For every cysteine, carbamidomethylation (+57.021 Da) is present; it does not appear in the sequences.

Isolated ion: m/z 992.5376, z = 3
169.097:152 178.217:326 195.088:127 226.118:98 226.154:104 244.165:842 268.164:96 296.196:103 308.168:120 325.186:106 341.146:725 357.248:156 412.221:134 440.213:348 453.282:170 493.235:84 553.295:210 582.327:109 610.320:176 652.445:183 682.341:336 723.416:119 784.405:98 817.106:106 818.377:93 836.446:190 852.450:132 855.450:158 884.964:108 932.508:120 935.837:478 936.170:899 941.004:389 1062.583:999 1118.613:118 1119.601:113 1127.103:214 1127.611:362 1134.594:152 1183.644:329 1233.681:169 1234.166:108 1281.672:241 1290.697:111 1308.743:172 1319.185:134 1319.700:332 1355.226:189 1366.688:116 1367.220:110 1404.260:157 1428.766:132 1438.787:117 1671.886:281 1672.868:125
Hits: {"GLPAGDVLEPVQKPHEGPGEMGKPVVIPK": "fairly confident"}
Mods: none | Theoretical neutral mass: 2974.5950 Da | Error: -1.4 ppm | Intensity explained: 66% | Backbone bonds with an ion: 12 of 28 | Measured neutral mass: 2974.591 Da | Stretches of unproven order: G1-L2, D6-V7, P10-K13, P14-E16, G17-K23, P24-V26, P28-K29
Interpreted peaks: 226.118 [PAG internal] | 226.154 [y2-H2O] | 244.165 [y2] | 268.164 [b3] | 296.196 [PVV internal] | 325.186 [PVQ internal] | 341.146 [PAGD internal] | 357.248 [y3] | 440.213 [PAGDV internal] | 453.282 [PVQK internal] | 493.235 [b6-H2O] | 553.295 [PAGDVL internal] | 582.327 [a7] | 610.320 [b7] | 652.445 [y6] | 836.446 [y16^2] | 852.450 [b9] | 935.837 [y27^3] | 936.170 [y27^3 M+1] | 1062.583 [y20^2] | 1127.103 [y21^2] | 1127.611 [y21^2 M+1] | 1183.644 [y22^2] | 1233.681 [y12-H2O] | 1281.672 [y24-H2O^2] | 1290.697 [y24^2] | 1308.743 [y13] | 1319.185 [y25^2] | 1671.886 [y16]

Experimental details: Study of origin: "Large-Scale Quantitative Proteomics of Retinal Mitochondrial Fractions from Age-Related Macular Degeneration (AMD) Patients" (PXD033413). This one is from Homo sapiens. Recorded for this sample: material: retinal pigment epithelium, organelle-enriched fraction; clinical group: no AMD (Minnesota Grading System stage 1). Protease used: trypsin. MS/MS acquired on Orbitrap Fusion Lumos.